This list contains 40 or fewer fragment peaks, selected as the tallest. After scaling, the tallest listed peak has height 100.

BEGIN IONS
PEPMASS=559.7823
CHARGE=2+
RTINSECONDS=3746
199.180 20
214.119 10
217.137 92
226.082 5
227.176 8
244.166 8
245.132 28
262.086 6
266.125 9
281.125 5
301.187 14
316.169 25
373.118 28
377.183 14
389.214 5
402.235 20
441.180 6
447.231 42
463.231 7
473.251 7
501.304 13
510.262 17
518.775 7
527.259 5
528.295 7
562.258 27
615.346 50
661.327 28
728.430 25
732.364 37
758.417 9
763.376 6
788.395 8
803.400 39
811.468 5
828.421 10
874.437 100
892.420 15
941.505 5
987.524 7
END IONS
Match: MIAAAVDGGASR - confident, 99%
Elemental formula: C45H79N15O16S | Matched intensity: 56% | Bond coverage: 7 of 11 | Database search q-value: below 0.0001 | Source protein: Citramalate synthase (leuA-1, Q8KES0) | Location: 160-171 | Neutral mass: 1117.550 Da | Residues the ladder does not order: G8-R12
Peak labels:
y5: 447.231
y6: 562.258
y7: 661.327
y8: 732.364
y9: 803.400
y10: 874.437
y11: 987.524
b2: 245.132
b3: 316.169
a2: 217.137
internal AAA: 214.119

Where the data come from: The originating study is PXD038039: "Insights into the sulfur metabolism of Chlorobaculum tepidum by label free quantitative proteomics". The sample comes from Chlorobaculum tepidum TLS. The sample: material: whole cell lysate; time: 40 hours post incubation. The protease used was trypsin. Tandem mass spectra were obtained by HCD.